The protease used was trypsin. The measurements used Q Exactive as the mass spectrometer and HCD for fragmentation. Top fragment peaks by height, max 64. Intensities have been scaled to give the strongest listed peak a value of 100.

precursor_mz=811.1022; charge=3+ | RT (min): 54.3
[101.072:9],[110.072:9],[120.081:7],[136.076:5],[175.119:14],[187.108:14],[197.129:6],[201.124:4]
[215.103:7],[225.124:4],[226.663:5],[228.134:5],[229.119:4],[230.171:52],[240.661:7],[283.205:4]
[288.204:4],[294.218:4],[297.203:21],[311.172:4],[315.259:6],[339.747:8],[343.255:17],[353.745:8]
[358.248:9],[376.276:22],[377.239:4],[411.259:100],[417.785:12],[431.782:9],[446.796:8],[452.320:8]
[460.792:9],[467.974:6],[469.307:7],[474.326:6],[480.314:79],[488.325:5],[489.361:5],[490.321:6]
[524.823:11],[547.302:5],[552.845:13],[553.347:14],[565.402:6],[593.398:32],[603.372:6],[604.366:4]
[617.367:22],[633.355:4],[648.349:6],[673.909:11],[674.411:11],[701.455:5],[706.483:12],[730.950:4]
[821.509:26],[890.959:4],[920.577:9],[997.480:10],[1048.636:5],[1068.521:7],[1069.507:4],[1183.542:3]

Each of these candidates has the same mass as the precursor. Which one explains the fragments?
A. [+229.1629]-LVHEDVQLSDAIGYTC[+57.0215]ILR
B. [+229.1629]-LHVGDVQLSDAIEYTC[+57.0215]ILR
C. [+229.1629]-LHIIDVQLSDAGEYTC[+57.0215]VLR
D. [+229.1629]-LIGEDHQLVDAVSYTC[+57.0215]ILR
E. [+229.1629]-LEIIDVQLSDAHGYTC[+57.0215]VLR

C, [+229.1629]-LHIIDVQLSDAGEYTC[+57.0215]VLR. Counting the matched b and y ions gives 3 for A, 5 for B, 20 for C, 3 for D and 5 for E.

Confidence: 99%
Identified fragments:
101.072	immonium Q
110.072	immonium H
136.076	immonium Y
175.119	y1+
187.108	internal-DV-CO
201.124	internal-LS
215.103	internal-DV
228.134	internal-VQ
229.119	internal-ID
230.171	intact tag
240.661	b2++
288.204	y2+
297.203	b3++
315.259	a1+
343.255	b1+
353.745	b4++
411.259	b5++
452.320	a2+
460.792	b6++
480.314	b2+
524.823	b7++
547.302	y4+
565.402	a3+
593.398	b3+
648.349	y5+
706.483	b4+
821.509	b5+
920.577	b6+
997.480	y8+
1048.636	b7+
1068.521	y9+
1183.542	y10+